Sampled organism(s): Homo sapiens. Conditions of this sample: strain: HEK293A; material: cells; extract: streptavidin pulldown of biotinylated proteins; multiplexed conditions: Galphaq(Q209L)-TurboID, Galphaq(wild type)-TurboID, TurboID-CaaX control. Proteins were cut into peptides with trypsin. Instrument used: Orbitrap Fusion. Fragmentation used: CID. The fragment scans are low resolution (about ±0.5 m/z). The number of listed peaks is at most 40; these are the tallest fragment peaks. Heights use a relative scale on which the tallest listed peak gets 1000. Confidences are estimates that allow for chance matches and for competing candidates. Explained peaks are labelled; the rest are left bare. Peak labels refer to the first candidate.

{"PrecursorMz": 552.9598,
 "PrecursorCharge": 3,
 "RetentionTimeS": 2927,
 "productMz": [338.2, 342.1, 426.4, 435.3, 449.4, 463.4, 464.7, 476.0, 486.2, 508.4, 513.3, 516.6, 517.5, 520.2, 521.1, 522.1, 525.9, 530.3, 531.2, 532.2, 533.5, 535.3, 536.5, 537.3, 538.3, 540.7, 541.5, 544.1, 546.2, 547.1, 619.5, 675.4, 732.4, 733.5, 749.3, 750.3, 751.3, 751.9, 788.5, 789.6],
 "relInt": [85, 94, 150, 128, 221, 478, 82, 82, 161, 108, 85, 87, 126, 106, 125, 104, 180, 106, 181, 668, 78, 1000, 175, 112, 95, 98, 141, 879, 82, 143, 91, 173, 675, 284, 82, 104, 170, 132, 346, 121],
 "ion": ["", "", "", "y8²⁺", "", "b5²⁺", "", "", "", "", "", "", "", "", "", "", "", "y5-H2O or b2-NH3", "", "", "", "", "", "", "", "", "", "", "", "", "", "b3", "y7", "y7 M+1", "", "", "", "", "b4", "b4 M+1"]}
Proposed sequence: [+304.2071]-QNQLHPSSAQSR (90%)
Molecular formula: C62[13C]7H114N22[15N]2O23
Calculated mass: 1655.8664 Da
Share of listed intensity explained: 28%
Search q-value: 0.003
Organism: Homo sapiens
Observed mass: 1655.858 Da
Order not fixed by the main ion series: Q1-Q3, P6-R12